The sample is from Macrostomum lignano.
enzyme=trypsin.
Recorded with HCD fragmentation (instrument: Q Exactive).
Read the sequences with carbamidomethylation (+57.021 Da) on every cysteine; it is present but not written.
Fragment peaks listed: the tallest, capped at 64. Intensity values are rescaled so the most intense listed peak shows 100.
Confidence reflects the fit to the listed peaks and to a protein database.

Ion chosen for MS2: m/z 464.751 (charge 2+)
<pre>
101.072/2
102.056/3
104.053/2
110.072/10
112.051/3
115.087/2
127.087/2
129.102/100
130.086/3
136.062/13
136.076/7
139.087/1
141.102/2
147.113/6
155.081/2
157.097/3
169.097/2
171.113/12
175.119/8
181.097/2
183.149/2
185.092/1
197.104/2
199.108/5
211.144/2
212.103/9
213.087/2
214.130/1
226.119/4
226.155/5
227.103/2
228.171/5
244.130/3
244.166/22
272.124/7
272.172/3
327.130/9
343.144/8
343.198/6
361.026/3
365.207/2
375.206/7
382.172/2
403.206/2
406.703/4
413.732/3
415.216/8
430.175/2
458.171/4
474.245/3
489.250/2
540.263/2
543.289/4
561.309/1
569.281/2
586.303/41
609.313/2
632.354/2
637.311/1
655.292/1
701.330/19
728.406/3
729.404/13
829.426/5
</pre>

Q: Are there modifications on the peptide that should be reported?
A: None to report.

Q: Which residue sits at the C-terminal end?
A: Lysine, symbol K.

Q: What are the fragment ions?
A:
  104.053 immonium M
  129.102 y1-H2O
  130.086 y1-NH3
  147.113 y1
  211.144 b2-NH3
  226.155 y2-H2O
  228.171 b2
  244.166 y2
  327.130 int DPN
  343.144 int PNM
  343.198 b3
  375.206 y3
  406.703 y7-NH3²⁺
  415.216 y7²⁺
  458.171 int DPNM
  489.250 y4
  569.281 y5-NH3
  586.303 y5
  701.330 y6
  829.426 y7

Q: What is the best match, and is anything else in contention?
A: VKDPNMPK
Assignment confidence: confident, 99%
Competing matches: none close

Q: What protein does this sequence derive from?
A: G_PROTEIN_RECEP_F3_4 domain-containing protein (A0A1I8IAE5), residues 974 to 981 (not unique: other genes encoding it, 4).